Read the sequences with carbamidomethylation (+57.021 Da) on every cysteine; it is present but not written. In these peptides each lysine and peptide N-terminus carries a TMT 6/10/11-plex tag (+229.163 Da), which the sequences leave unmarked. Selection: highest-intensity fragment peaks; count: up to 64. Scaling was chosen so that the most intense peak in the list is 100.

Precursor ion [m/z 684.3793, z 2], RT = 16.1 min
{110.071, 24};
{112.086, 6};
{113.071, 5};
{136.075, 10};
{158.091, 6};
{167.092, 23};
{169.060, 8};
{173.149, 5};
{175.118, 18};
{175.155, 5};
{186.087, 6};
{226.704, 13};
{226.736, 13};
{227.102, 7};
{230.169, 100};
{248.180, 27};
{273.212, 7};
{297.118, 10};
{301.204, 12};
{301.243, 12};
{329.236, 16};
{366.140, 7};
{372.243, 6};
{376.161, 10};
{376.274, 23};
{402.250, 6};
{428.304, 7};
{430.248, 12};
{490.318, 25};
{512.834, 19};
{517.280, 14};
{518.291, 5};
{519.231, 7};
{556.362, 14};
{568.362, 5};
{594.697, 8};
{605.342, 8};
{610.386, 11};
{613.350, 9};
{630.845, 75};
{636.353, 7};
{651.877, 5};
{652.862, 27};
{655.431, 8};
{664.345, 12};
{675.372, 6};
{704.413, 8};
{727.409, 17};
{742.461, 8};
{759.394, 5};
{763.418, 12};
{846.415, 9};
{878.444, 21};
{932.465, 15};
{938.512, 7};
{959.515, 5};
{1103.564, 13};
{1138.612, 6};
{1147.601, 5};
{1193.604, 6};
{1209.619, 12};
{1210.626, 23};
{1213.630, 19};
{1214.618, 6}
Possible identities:
* AESFVDNK	0.99
Chemical formula: C55[13C]8H100N12[15N]2O19 | Monoisotopic mass: 1366.7498 Da | Mass error: -4.2 ppm | Intensity explained: 33% | Backbone bonds with an ion: 7 of 7 | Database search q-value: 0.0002 | Order taken from the database: none
Peak annotations: 230.169 -> intact tag, 273.212 -> a1, 301.204 -> b1, 376.274 -> y1, 402.250 -> a2, 430.248 -> b2, 490.318 -> y2, 517.280 -> b3, 518.291 -> b3 isotope, 605.342 -> y3, 636.353 -> a4, 664.345 -> b4, 675.372 -> prec-H2O++, 704.413 -> y4, 763.418 -> b5, 878.444 -> b6, 938.512 -> y6

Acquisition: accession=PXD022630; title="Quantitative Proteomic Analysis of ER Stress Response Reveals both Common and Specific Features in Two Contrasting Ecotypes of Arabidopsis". The sample comes from Arabidopsis thaliana. Cleaved with trypsin. Mass spectrometer Q Exactive, fragmentation HCD.